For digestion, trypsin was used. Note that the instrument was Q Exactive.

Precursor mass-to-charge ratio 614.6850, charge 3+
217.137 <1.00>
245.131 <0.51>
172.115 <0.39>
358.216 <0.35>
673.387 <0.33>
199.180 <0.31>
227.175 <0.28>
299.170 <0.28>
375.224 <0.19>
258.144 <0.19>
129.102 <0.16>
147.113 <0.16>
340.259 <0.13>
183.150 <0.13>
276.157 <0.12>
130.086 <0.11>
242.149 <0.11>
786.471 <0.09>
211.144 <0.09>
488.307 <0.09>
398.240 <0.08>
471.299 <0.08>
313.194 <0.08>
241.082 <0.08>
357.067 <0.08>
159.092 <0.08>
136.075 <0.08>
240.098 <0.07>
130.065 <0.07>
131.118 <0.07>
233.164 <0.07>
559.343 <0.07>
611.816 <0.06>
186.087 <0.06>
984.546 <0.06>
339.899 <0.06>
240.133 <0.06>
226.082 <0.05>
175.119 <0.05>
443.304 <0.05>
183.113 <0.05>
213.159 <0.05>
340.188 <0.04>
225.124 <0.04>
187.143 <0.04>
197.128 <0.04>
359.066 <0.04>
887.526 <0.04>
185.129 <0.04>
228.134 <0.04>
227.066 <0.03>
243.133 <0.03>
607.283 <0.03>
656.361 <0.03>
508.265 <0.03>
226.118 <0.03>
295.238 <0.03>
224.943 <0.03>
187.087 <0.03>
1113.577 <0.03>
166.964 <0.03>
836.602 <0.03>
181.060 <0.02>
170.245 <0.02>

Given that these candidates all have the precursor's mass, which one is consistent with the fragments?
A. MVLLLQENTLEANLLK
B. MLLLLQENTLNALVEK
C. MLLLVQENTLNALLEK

Answer: B (MLLLLQENTLNALVEK). Tally of matched b and y ions: 2 for A, 11 for B and 5 for C.

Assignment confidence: high
Interpreted peaks: {"147.113": "y1+", "276.157": "y2+", "375.224": "y3+", "488.307": "y4+", "559.343": "y5+", "673.387": "y6+", "786.471": "y7+", "887.526": "y8+", "245.131": "b2+", "358.216": "b3+", "471.299": "b4+", "129.102": "y1-H2O+", "130.086": "y1-NH3+", "258.144": "y2-H2O+", "656.361": "y6-NH3+", "1113.577": "y10-NH3+", "217.137": "a2+", "443.304": "a4+", "185.129": "internal AL", "186.087": "internal NA", "199.180": "internal LL-CO", "213.159": "internal LV", "227.175": "internal LL", "228.134": "internal LN", "242.149": "internal LQ", "299.170": "internal LNA", "340.259": "internal LLL", "398.240": "internal NALV"}